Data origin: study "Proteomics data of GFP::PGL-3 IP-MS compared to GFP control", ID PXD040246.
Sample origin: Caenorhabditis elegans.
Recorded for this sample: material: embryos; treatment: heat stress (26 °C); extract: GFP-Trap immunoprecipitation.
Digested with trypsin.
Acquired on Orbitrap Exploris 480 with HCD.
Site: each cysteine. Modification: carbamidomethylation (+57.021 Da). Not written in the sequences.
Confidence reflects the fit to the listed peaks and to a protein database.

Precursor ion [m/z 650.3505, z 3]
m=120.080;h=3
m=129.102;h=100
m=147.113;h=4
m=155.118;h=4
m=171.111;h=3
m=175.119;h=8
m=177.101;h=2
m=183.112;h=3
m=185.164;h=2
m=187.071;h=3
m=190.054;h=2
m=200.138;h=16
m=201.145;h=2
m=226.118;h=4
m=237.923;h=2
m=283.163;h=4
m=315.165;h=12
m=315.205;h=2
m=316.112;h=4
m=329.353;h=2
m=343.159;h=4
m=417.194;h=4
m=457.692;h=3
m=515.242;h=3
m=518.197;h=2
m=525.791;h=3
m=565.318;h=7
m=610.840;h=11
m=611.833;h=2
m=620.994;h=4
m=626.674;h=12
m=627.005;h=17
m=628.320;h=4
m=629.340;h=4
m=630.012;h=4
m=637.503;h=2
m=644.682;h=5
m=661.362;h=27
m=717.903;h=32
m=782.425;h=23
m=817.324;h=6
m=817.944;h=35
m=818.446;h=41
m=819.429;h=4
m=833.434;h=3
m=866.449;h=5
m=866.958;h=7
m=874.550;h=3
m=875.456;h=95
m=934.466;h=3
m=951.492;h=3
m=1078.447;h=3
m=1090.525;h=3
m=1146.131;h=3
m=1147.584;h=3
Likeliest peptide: AKDAEITGLVTGLDSFRR, probability 99%
Modified residues: none | Monoisotopic mass: 1948.0378 Da | Mass error: -4.2 ppm | Explained intensity: 67% | Bond coverage: 11 of 17 | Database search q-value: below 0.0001 | Protein: Nucleolin homolog 1 (nucl-1, O45181) | Residues: 564-581
Peak assignments:
ion	m/z
immonium F	120.08
internal-GL	171.11
y1	175.12
b2-NH3	183.11
internal-DA	187.07
b2	200.14
y4^2	283.16
b3	315.17
internal-DAE	316.11
b5	515.24
y9^2	525.79
y4	565.32
y11^2	610.84
y17^3	626.67
y17^3 M+1	627.01
b6	628.32
y12^2	661.36
y13^2	717.90
y14^2	782.43
y15^2	817.94
y15^2 M+1	818.45
y16-H2O^2	866.45
y16-H2O^2 M+1	866.96
y16^2	875.46
y8-NH3	934.47
y8	951.49